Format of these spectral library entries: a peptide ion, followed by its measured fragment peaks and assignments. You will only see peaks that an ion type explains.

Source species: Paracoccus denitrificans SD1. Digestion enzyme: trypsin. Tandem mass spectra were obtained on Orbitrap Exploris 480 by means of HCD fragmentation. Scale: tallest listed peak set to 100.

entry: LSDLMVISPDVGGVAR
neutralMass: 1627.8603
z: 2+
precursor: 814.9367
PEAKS
173.13: 2.7 = a2
175.12: 7.7 = y1
183.11: 2.0 = b2-H2O
185.16: 3.1 = int VI-CO
201.12: 9.7 = b2
203.12: 2.8 = int MV-CO
213.16: 2.7 = int VI
217.14: 4.2 = int LM-CO
229.12: 6.8 = int DL
231.12: 5.3 = int MV
245.13: 9.1 = int LM
246.16: 2.4 = y2
298.14: 13.8 = b3-H2O
316.15: 60.4 = b3
344.20: 9.9 = int LMV
360.16: 8.0 = int DLM
401.24: 13.9 = a4
429.23: 18.8 = b4
431.23: 2.9 = int MVIS
447.19: 21.5 = int SDLM
457.29: 2.6 = int LMVI
459.23: 4.1 = int DLMV
459.27: 3.3 = y5
532.28: 6.5 = a5
542.26: 5.0 = b5-H2O
558.34: 32.6 = y6
560.27: 20.2 = b5
631.35: 3.6 = a6
641.33: 5.2 = b6-H2O
659.34: 16.1 = b6
673.36: 5.0 = y7
753.39: 2.2 = y8-NH3
770.42: 47.6 = y8
840.43: 2.3 = y9-NH3
857.45: 93.2 = y9
970.53: 100.0 = y10
1069.60: 54.0 = y11
1200.64: 30.5 = y12
$$$$
Posterior probability: 0.99

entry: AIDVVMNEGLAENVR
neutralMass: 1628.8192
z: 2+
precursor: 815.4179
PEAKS
157.13: 27.0 = a2
171.11: 3.7 = int GL
175.12: 11.4 = y1
185.13: 19.6 = b2
187.11: 14.4 = int DV-CO
199.14: 4.2 = int VV
201.09: 7.6 = int AE
215.10: 10.5 = int DV
300.16: 84.0 = b3
314.17: 10.3 = int DVV
371.23: 29.2 = a4
388.23: 11.7 = y3
399.22: 49.4 = b4
470.30: 6.1 = a5
498.29: 14.1 = b5
517.27: 11.5 = y4
588.31: 26.4 = y5
629.33: 3.7 = b6
701.39: 5.8 = y6
758.42: 47.9 = y7
872.42: 3.8 = b8
887.46: 22.1 = y8
984.48: 5.0 = y9-NH3
1001.50: 53.8 = y9
1115.51: 7.7 = y10-NH3
1132.54: 100.0 = y10
1214.58: 4.9 = y11-NH3
1231.61: 56.7 = y11
1330.68: 5.6 = y12
1445.70: 13.8 = y13
$$$$
Posterior probability: 0.99

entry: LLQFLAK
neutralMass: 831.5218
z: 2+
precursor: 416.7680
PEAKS
84.04: 9.4 = imm Q-NH3
84.08: 9.4 = imm K-NH3
86.10: 100.0 = imm L/I
101.07: 3.8 = imm Q
120.08: 5.1 = imm F
129.10: 11.5 = y1-H2O
130.09: 1.9 = y1-NH3
147.11: 3.7 = y1
157.13: 1.8 = int LA-CO
185.13: 1.1 = int LA
199.18: 24.4 = a2
200.14: 3.1 = y2-H2O
201.12: 1.2 = y2-NH3
218.15: 4.9 = y2
227.18: 4.5 = b2
242.15: 1.7 = int LQ
276.13: 1.7 = int QF
331.23: 2.9 = y3
389.22: 3.9 = int LQF
460.25: 1.1 = int QFLA
478.30: 5.0 = y4
606.36: 9.6 = y5
719.45: 6.5 = y6
$$$$
Posterior probability: 0.99

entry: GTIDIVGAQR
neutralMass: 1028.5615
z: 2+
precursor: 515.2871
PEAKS
72.08: 15.9 = imm V
74.06: 4.5 = imm T
84.04: 5.7 = imm Q-NH3
86.10: 100.0 = imm L/I
101.07: 9.0 = imm Q
129.07: 8.1 = int GA
131.08: 10.0 = a2
141.07: 3.5 = b2-H2O
159.08: 17.5 = b2
175.12: 15.5 = y1
201.12: 5.2 = int ID-CO
229.12: 12.4 = int ID
254.15: 14.9 = b3-H2O
272.16: 4.4 = b3
286.15: 3.6 = y2-NH3
303.18: 3.4 = y2
342.20: 3.0 = int IDI
369.18: 9.5 = b4-H2O
374.21: 4.6 = y3
387.19: 17.5 = b4
414.21: 3.6 = y4-NH3
431.24: 47.3 = y4
472.28: 3.0 = a5
482.26: 4.3 = b5-H2O
500.27: 4.9 = b5
513.28: 2.7 = y5-NH3
530.30: 59.6 = y5
643.39: 22.1 = y6
741.39: 8.6 = y7-NH3
758.41: 50.4 = y7
871.50: 9.7 = y8
$$$$
Posterior probability: 0.99

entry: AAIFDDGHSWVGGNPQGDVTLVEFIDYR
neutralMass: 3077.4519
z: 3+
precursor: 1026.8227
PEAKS
226.12: 34.1 = int PQ
256.17: 12.5 = b3
283.14: 5.8 = int PQG
338.18: 70.6 = y2
398.17: 37.4 = int PQGD
453.21: 16.8 = y3
497.23: 11.4 = int PQGDV
566.29: 5.8 = y4
713.36: 25.0 = y5
817.91: 5.9 = y14-NH3²⁺
826.42: 37.3 = y14²⁺
842.40: 51.1 = y6
914.40: 18.8 = b9
941.47: 59.3 = y7
1054.56: 33.6 = y8
1082.47: 12.7 = b10-H2O
1100.46: 19.6 = b10
1155.61: 84.6 = y9
1181.54: 4.7 = b11-H2O
1199.55: 47.0 = b11
1254.67: 25.8 = y10
1313.59: 11.9 = b13
1369.68: 17.9 = y11
1410.63: 14.5 = b14-NH3
1426.72: 61.9 = y12
1427.65: 100.0 = b14
1554.77: 5.7 = y13
1555.78: 9.9 = y13 isotope
1651.84: 16.2 = y14
$$$$
Posterior probability: 0.99

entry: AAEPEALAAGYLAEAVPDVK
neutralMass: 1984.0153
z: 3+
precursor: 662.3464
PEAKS
143.08: 24.1 = b2
147.11: 8.6 = y1
246.18: 37.7 = y2
272.12: 19.0 = b3
298.14: 22.9 = int AEP
312.15: 18.2 = int VPD
411.22: 12.2 = int PEAL
458.26: 100.0 = y4
482.26: 8.5 = int PEALA
553.30: 11.2 = int PEALAA
557.33: 16.3 = y5
569.25: 5.7 = b6
628.37: 32.8 = y6
654.35: 9.3 = a7
682.34: 15.1 = b7
753.38: 12.4 = b8
757.41: 37.4 = y7
824.42: 7.4 = b9
828.45: 60.3 = y8
881.44: 27.9 = b10
941.53: 10.9 = y9
1044.50: 16.8 = b11
1161.61: 5.9 = y11
$$$$
Posterior probability: 0.99